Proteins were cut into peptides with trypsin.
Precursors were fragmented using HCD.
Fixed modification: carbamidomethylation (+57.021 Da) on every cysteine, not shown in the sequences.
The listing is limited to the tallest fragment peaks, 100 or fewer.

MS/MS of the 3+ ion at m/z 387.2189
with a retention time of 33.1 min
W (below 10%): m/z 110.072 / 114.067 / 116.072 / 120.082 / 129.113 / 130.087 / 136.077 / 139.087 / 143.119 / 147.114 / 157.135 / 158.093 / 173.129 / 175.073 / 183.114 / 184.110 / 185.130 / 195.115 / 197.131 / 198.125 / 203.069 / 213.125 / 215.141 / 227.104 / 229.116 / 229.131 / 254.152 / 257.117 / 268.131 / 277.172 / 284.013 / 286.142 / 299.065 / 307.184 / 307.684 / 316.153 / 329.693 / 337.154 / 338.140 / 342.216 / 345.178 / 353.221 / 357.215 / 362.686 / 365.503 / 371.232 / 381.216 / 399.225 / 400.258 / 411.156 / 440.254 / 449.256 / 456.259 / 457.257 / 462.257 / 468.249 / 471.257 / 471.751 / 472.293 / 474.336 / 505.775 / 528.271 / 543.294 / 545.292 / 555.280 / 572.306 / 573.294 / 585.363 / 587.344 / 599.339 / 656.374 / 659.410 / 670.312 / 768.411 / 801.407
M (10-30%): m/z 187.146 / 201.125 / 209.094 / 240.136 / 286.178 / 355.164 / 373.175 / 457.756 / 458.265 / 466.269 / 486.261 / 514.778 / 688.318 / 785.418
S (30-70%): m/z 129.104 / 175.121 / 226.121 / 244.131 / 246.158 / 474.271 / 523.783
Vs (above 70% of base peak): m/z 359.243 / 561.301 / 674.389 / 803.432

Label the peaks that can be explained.
y1 at 175.121, y2 at 246.158, y3 at 359.243, y4 at 474.271, y5 at 561.301, y6 at 674.389, y7 at 803.432, y8++ at 466.269, y9++ at 523.783, b3 at 357.215, b4 at 486.261, b5 at 599.339, b7 at 801.407, y1-NH3 at 158.093, y2-NH3 at 229.131, y3-NH3 at 342.216, y4-H2O at 456.259, y5-H2O at 543.294, y6-H2O at 656.374, y7-H2O at 785.418, y8-NH3++ at 457.756, y9-H2O++ at 514.778, b4-H2O at 468.249, a2 at 201.125, a4 at 458.265, p-H2O+++ at 381.216, int(LA-CO) at 157.135, int(SD-CO) at 175.073, int(LA) at 185.130, int(SD) at 203.069, int(N[Deamidated]K) at 244.131, int(LSD) at 316.153, int(KEL-H2O) at 353.221, int(N[Deamidated]KE-H2O) at 355.164, int(KEL) at 371.232, int(N[Deamidated]KE) at 373.175, immonium R at 129.113

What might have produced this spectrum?
IN[Deamidated]KELSDLAR
Confidence in the match: 99%

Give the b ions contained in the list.
b3, b4, b5 and b7.

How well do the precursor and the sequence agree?
Calc. m/z 387.2154, error +9.0 ppm.